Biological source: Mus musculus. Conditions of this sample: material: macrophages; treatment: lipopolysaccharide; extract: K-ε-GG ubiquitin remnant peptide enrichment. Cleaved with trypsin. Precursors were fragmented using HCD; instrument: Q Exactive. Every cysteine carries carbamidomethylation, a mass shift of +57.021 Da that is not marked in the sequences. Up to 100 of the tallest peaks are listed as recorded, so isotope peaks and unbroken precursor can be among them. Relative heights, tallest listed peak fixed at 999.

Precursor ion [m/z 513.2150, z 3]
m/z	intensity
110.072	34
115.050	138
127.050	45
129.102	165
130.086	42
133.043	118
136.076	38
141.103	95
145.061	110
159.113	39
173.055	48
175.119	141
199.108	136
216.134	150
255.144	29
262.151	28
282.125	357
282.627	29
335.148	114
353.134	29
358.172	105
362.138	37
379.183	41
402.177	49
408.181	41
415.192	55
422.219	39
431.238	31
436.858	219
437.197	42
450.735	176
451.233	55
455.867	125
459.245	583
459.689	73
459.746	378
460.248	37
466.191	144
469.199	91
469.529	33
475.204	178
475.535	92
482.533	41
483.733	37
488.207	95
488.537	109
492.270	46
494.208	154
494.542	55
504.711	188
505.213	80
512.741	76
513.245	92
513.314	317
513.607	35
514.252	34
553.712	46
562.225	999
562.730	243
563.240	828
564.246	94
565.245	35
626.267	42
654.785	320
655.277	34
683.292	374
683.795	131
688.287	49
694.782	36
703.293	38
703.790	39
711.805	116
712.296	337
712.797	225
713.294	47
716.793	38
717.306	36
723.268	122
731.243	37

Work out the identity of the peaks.
175.119 y1, 335.148 y2, 466.191 y3, 563.240 y4, 282.125 y4^2, 723.268 y5, 362.138 y5^2, 504.711 y7^2, 562.225 y8^2, 683.292 y9^2, 455.867 y9^3, 711.805 y10^2, 173.055 b2, 415.192 b3, 408.181 b6^2, 553.712 y8-NH3^2, 703.293 y10-NH3^2, 145.061 a2, 358.172 K[+114.0429]D internal, 133.043 immonium C(cam), 282.627 y4^2+i, 505.213 y7^2+i, 562.730 y8^2+i, 564.246 y4+i, 565.245 y4+2i, 683.795 y9^2+i, 703.790 y10-NH3^2+i

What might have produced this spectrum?
DGK[+114.0429]DRECPMCR, 99%